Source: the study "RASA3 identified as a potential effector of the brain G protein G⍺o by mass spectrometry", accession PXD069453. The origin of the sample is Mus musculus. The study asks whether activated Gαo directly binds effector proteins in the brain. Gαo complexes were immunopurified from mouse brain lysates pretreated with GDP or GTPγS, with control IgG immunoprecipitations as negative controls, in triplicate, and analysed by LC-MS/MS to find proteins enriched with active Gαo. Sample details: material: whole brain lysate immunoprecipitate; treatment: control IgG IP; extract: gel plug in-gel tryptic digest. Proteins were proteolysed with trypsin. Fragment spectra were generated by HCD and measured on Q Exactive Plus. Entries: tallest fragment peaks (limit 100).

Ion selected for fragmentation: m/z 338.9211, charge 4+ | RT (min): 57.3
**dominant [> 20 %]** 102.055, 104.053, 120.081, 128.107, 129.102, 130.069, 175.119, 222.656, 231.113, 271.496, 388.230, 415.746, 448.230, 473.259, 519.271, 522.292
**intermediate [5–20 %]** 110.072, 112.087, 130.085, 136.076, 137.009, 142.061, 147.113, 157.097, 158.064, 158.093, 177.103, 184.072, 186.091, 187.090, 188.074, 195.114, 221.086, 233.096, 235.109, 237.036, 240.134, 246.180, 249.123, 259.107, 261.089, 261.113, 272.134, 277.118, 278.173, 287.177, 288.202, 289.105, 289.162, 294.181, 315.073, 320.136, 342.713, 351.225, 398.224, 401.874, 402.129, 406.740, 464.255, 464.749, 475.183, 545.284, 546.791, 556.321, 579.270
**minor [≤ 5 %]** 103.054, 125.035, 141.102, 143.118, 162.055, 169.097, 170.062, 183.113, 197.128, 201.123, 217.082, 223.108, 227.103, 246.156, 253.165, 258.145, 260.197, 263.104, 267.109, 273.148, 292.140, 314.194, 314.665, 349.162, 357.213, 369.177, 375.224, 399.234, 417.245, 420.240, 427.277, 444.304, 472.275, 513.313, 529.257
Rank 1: MEFDEKELRR, probability 99%
PTMs: none
Chemical formula: C57H93N17O19S
Monoisotopic mass: 1351.6554 Da
Precursor error: -0.1 ppm
Bond coverage: 7 of 9
Source protein: Dynamin-1 (Dnm1, P39053)
Protein positions: 377-386
Neutral mass: 1351.655 Da
Residues whose order the peaks leave open: M1-E2, L8-R9
Labelled peaks: 102.055 -> imm(E) | 104.053 -> imm(M) | 112.087 -> imm(R-NH3) | 120.081 -> imm(F) | 158.093 -> y1-NH3 | 175.119 -> y1 | 222.656 -> y3(2+) | 233.096 -> a2 | 261.089 -> b2 | 278.173 -> y4-H2O(2+) | 287.177 -> y4(2+) | 314.194 -> y2-NH3 | 342.713 -> y5-NH3(2+) | 351.225 -> y5(2+) | 399.234 -> internal ELR | 406.740 -> y6-H2O(2+) | 415.746 -> y6(2+) | 427.277 -> y3-NH3 | 444.304 -> y3 | 464.255 -> y7-H2O(2+) | 464.749 -> y7-NH3(2+) | 473.259 -> y7(2+) | 546.791 -> y8(2+) | 556.321 -> y4-NH3